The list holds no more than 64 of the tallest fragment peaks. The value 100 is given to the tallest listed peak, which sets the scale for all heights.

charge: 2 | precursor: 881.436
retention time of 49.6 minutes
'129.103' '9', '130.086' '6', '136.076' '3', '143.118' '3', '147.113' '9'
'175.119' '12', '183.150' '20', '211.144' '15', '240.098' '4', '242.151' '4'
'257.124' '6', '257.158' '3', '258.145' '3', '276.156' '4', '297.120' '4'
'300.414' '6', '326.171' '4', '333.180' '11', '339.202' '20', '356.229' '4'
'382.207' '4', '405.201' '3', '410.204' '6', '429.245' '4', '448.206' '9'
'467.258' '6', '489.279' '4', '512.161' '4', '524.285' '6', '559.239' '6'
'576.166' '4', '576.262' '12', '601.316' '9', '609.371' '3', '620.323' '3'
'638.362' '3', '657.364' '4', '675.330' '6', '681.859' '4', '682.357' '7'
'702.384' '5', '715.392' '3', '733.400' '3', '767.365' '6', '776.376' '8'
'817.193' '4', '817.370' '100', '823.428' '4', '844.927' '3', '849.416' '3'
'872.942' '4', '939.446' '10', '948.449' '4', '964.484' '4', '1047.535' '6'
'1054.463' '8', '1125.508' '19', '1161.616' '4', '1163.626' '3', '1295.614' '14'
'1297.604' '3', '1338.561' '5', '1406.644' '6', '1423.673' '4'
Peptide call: PLQQGIADYTVQDGEK
Confidence in the match: 99%
Mods: none | Calculated monoisotopic mass: 1760.8581 Da | Share of listed intensity explained: 48% | Bond coverage: 14 of 15 | Residues whose order the peaks leave open: P1-L2
Peak annotations:
129.103 y1-H2O
130.086 y1-NH3
136.076 imm Y
147.113 y1
183.150 a2
211.144 b2
242.151 int. LQ
257.124 int. QQ
258.145 y2-H2O
276.156 y2
333.180 y3
339.202 b3
448.206 y4
467.258 b4
524.285 b5
559.239 y5-NH3
576.262 y5
675.330 y6
767.365 y14-H2O 2+
776.376 y7
823.428 b8
939.446 y8
1054.463 y9
1125.508 y10
1295.614 y12
1406.644 y13-NH3
1423.673 y13

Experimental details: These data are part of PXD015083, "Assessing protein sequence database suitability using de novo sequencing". Conditions of this sample: organism: Leucoraja erinacea (little skate); material: ampullae of Lorenzini hydrogel; extract: tryptic digest, MCX solid phase extraction. The enzyme used for digestion was trypsin. The method of fragmentation was HCD.